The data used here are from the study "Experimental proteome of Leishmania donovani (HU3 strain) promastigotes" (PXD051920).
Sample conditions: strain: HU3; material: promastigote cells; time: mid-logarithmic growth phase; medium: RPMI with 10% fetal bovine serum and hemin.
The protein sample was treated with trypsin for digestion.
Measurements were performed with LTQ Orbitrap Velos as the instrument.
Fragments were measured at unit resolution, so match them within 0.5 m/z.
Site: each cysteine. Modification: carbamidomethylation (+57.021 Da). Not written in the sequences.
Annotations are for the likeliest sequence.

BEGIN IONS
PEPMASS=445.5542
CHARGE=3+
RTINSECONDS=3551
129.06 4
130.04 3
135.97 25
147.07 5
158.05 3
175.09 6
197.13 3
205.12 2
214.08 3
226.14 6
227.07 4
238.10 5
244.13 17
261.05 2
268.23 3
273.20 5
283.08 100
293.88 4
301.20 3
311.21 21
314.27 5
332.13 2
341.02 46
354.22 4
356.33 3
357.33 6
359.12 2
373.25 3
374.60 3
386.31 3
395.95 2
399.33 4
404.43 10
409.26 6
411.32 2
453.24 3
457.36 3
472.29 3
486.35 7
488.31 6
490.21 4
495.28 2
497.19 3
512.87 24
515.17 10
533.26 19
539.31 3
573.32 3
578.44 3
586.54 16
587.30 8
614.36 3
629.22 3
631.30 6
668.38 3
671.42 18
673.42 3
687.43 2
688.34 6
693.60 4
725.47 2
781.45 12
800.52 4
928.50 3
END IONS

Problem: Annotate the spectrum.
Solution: y1 = 147.07, y2 = 244.13, y3 = 357.33, y4 = 486.35, y5 = 614.36, y6 = 671.42, y9(2+) = 512.87, y10(2+) = 586.54, b2 = 311.21, a2 = 283.08

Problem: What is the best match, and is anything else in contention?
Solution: YFSEHGQEIPK (very high)